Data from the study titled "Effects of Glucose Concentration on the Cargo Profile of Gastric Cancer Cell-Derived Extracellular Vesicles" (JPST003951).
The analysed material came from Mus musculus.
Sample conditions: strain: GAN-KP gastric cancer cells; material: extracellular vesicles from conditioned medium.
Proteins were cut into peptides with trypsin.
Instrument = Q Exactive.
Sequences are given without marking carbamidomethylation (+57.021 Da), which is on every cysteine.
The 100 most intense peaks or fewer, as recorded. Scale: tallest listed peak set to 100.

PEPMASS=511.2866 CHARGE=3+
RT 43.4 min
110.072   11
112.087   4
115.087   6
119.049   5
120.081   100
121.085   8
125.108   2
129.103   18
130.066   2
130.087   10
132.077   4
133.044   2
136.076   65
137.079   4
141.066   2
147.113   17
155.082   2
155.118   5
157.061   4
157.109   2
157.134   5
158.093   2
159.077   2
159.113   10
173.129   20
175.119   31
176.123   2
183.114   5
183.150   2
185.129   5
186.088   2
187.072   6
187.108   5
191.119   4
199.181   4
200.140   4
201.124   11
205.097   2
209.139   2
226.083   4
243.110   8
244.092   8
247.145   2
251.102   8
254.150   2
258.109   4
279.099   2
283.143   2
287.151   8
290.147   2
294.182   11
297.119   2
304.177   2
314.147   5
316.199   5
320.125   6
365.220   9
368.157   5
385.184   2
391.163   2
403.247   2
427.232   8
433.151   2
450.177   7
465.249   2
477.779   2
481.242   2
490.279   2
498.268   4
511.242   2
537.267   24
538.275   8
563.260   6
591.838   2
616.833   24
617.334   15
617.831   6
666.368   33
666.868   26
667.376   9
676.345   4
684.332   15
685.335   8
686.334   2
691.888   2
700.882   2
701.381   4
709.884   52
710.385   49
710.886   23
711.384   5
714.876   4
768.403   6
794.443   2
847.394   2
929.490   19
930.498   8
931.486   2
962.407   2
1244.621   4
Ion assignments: imm(R-NH3) (112.087), imm(F) (120.081), imm(F) 13C (121.085), imm(C(cam)) (133.044), PG internal (155.082), y1-H2O (157.109), y1-NH3 (158.093), SV-CO internal (159.113), a2 (173.129), y1 (175.119), y1 13C (176.123), b2-H2O (183.114), SV internal (187.108), b2 (201.124), VF internal (247.145), PGV internal (254.150), y2 (290.147), FR internal (304.177), VFR internal (403.247), y3-NH3 (433.151), y3 (450.177), y8^2 (465.249), SVFR internal (490.279), y4 (563.260), y10^2 (616.833), y10^2 13C (617.334), y10^2 13C2 (617.831), y11^2 (666.368), y11^2 13C (666.868), y5 (676.345), y12-H2O^2 (700.882), y12^2 (709.884), y12^2 13C (710.385), y12^2 13C2 (710.886), y12^2 13C3 (711.384), y8 (929.490), y8 13C (930.498)
Proposed peptide: LSVFRPGVLLCDR [99%]
Calculated monoisotopic mass: 1530.8341 Da; Precursor mass error: +2.5 ppm; Intensity explained: 56%; Bonds covered: 9 of 12; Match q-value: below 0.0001; Order not fixed by the main ion series: F4-R5, P6-V8